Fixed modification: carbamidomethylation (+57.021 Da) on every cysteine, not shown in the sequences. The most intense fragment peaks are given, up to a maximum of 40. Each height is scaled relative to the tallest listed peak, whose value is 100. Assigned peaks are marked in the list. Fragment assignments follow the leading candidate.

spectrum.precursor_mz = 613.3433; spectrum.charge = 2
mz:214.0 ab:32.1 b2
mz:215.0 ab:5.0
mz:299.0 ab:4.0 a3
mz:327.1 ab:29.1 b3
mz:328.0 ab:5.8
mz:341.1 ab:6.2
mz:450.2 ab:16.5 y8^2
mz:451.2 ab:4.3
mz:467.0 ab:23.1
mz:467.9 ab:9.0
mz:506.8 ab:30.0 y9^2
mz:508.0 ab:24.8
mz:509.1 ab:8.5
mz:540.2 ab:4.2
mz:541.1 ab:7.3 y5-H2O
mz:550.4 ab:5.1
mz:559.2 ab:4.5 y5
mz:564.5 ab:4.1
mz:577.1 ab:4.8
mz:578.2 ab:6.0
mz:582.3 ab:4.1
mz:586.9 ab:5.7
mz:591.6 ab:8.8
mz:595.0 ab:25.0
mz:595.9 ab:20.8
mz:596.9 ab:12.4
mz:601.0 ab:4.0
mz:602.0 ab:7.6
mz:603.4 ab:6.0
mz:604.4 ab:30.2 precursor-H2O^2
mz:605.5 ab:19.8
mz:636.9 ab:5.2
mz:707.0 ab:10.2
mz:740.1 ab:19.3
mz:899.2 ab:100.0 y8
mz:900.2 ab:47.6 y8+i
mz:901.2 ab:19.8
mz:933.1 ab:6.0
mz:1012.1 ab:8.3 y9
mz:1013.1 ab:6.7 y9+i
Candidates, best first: {"VNIPQDEGLIK": "90%"}
Modified residues: none
Chemical formula: C54H92N14O18
Mass error: +0.5 ppm
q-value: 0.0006
Order not fixed by the main ion series: V1-N2, P4-D6, E7-K11

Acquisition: Digest: trypsin. Tandem mass spectra were obtained by CID. Fragment m/z values are accurate only to about 0.5.